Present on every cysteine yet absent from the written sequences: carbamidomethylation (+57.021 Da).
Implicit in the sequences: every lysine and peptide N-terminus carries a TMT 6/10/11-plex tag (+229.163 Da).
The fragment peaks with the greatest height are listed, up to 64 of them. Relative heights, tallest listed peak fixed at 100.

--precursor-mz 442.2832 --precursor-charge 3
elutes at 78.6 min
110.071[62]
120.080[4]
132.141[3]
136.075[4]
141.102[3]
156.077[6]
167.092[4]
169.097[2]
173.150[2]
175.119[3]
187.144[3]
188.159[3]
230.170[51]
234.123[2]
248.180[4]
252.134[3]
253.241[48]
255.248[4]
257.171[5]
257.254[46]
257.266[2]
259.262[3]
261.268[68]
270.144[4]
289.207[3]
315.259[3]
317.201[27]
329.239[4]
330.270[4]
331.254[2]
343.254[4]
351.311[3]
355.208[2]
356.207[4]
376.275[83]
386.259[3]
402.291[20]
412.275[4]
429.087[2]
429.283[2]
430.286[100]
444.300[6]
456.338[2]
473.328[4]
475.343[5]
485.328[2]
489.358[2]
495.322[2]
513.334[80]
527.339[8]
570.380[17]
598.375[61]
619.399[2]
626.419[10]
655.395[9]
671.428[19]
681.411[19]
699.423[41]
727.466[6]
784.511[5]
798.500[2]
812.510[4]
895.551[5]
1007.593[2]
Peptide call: SLPATIHK
How sure: 0.99
Monoisotopic mass: 1323.8280 Da | Precursor error: -0.2 ppm | Backbone bonds with an ion: 7 of 7 | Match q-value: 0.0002 | From protein: Uncharacterized protein (MGAL_10B052280, A0A8B6G1J2) | Precursor neutral mass: 1323.828 Da
Peak identities: 376.275 y1 | 513.334 y2 | 257.171 y2++ | 626.419 y3 | 727.466 y4 | 798.500 y5 | 895.551 y6 | 317.201 b1 | 430.286 b2 | 527.339 b3 | 598.375 b4 | 699.423 b5 | 812.510 b6 | 495.322 y2-H2O | 412.275 b2-H2O | 681.411 b5-H2O | 289.207 a1 | 402.291 a2 | 570.380 a4 | 671.428 a5 | 784.511 a6 | 141.102 int PA-CO | 169.097 int PA | 252.134 int PAT-H2O | 270.144 int PAT | 110.071 immonium H | 230.170 tag ion

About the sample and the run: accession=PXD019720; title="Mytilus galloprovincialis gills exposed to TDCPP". The sample was obtained from Mytilus galloprovincialis. Recorded for this sample: run type: fraction series; material: gills; mixed conditions: control, solvent control (acetone) and TDCPP 10 µg/L at 7 and 28 days; extract: high pH reversed-phase peptide fraction; fraction: fraction 7. Proteins were proteolysed with trypsin. Data acquired on LTQ Orbitrap Elite.